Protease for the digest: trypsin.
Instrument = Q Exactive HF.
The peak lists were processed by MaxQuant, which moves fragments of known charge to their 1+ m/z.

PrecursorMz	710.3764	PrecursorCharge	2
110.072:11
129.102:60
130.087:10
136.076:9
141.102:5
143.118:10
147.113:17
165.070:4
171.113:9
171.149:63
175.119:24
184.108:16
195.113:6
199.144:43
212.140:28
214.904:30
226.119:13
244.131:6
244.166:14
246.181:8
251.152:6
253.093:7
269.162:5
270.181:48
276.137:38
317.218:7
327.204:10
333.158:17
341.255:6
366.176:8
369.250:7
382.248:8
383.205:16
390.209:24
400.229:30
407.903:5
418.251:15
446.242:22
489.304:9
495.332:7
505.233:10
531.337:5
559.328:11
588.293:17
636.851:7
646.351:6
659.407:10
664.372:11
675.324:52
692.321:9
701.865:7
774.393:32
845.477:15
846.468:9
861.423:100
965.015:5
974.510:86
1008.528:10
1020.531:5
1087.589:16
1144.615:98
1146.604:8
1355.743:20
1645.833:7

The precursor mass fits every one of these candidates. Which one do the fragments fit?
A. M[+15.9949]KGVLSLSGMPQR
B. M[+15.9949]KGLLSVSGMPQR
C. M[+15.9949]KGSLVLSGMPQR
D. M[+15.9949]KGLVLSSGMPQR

Choice B, M[+15.9949]KGLLSVSGMPQR. Series b and y, matched ions: 10 for A, 16 for B, 10 for C and 12 for D.

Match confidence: firm
Ion assignments: 175.12 -> y_1 | 400.23 -> y_3 | 588.29 -> y_5 | 675.32 -> y_6 | 774.39 -> y_7 | 861.42 -> y_8 | 974.51 -> y_9 | 1087.59 -> y_10 | 1144.62 -> y_11 | 636.85 -> y_12^2+ | 276.14 -> b_2 | 333.16 -> b_3 | 446.24 -> b_4 | 559.33 -> b_5 | 646.35 -> b_6 | 1020.53 -> b_10 | 383.21 -> y_3-17 | 212.14 -> b_2-64 | 269.16 -> b_3-64 | 495.33 -> b_5-64 | 701.87 -> precursor-17^2+ | 143.12 -> internal GL-28 | 171.11 -> internal GL | 226.12 -> internal PQ | 244.13 -> internal VSG